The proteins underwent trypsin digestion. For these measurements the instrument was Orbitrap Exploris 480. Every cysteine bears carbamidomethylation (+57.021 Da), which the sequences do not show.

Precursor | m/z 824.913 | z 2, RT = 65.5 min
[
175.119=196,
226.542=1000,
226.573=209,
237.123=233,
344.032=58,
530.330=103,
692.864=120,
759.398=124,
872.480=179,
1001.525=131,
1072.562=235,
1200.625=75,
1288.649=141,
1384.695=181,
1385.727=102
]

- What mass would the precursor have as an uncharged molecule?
  It comes to 1647.811 Da, via (m/z − 1.00728) × 2.

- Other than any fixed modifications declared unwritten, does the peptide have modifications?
  No, nothing to report.

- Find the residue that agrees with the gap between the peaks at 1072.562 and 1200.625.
  The residue matching the gap of 128.063 is glutamine (Q), residue mass 128.059.

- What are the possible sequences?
    TYPSQAELNDIIER: 99%

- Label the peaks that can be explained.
  m/z 175.12: y1
m/z 530.33: y4
m/z 759.40: y6
m/z 872.48: y7
m/z 1001.53: y8
m/z 1072.56: y9
m/z 1200.63: y10
m/z 1384.70: y12
m/z 692.86: y12++
m/z 237.12: a2

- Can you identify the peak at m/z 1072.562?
  mz=1072.562; ion=y9; description=the last 9 residues (AELNDIIER), charge 1+

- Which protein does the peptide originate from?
  Aldehyde dehydrogenase domain-containing protein (FOMPIDRAFT_101659, S8F5X6, Fomitopsis schrenkii), residues 24 to 37.